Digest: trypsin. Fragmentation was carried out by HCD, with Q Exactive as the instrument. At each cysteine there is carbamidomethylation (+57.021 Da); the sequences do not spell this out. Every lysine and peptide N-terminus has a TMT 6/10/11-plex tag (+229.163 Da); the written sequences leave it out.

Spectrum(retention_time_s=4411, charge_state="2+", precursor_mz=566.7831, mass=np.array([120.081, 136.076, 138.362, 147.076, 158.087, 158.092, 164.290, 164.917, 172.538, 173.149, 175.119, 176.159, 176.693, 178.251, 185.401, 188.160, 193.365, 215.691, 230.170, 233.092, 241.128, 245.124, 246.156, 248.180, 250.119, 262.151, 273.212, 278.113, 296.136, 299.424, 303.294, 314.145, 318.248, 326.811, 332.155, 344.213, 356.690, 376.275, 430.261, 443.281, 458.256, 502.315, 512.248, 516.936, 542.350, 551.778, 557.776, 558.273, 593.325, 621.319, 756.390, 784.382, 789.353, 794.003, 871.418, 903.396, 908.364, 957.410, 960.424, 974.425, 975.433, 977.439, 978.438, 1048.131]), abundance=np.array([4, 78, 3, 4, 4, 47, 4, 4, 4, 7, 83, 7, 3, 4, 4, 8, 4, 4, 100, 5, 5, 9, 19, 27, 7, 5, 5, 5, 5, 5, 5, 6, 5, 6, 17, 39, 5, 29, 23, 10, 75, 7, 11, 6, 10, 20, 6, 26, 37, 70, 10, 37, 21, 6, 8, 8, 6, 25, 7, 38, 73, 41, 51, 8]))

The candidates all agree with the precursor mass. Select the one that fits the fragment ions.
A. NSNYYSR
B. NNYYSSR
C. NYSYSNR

Option B. Matched fragment ions of the b and y series: 5 for A, 9 for B and 3 for C.

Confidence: 99%
Peak identities: 136.076 -> immonium Y; 158.092 -> y1-NH3; 175.119 -> y1; 230.170 -> whole tag; 245.124 -> y2-NH3; 250.119 -> internal-NY-CO; 262.151 -> y2; 278.113 -> internal-NY; 332.155 -> y3-NH3; 344.213 -> b1; 430.261 -> a2; 458.256 -> b2; 512.248 -> y4; 557.776 -> precursor-H2O++; 558.273 -> precursor-NH3++; 593.325 -> a3; 621.319 -> b3; 756.390 -> a4; 784.382 -> b4; 789.353 -> y6; 871.418 -> b5